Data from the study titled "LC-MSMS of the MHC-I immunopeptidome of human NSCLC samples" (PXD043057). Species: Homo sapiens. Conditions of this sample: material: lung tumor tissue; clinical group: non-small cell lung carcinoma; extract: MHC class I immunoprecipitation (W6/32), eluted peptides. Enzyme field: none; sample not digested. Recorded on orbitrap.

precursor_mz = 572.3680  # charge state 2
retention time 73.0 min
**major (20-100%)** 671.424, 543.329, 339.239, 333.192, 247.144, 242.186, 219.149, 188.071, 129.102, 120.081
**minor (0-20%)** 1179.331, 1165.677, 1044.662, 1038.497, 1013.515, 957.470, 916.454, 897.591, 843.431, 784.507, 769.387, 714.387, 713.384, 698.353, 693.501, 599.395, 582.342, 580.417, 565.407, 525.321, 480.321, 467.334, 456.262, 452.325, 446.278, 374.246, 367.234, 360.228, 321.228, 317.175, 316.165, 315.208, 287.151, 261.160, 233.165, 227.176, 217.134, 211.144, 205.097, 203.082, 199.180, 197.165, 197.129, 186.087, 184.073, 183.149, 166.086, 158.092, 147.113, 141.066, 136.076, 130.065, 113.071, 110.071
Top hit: VFLLKPLKW
How sure: 99%
Other possibilities: none
Theoretical neutral mass: 1142.7216 Da
Bond coverage: 8 of 8
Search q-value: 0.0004
Protein match: Charged multivesicular body protein 7 (CHMP7, Q8WUX9)
Protein positions: 125-133
Assignments:
205.097	y1
333.192	y2
446.278	y3
543.329	y4
671.424	y5
784.507	y6
897.591	y7
1044.662	y8
247.144	b2
360.228	b3
316.165	y2-NH3
525.321	y4-H2O
219.149	a2
183.149	int PL-CO
199.180	int LL-CO
211.144	int PL
227.176	int LL
233.165	int FL-CO
242.186	int LK
261.160	int FL
339.239	int LKP
374.246	int FLL
452.325	int LLKP
467.334	int KPLK
120.081	immonium F